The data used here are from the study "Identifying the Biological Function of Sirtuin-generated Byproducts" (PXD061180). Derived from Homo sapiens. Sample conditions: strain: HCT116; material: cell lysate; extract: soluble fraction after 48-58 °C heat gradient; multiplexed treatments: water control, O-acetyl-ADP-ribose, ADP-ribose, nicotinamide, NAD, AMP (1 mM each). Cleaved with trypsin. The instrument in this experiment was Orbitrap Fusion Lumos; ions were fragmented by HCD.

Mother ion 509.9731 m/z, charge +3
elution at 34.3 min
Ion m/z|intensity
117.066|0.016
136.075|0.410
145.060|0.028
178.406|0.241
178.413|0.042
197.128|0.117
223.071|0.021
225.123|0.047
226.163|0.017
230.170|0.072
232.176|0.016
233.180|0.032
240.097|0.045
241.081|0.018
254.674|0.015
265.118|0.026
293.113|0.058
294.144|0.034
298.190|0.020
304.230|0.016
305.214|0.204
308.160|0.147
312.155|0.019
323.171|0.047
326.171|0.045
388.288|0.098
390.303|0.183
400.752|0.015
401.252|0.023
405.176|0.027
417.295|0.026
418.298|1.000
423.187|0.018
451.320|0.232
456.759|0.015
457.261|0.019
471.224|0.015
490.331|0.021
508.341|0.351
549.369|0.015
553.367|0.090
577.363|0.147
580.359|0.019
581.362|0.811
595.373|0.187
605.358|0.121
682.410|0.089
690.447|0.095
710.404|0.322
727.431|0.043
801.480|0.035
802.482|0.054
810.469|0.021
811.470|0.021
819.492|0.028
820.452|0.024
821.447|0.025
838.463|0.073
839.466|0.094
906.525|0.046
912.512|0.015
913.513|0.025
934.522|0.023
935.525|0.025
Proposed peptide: not identified
Observed mass: 1526.897 Da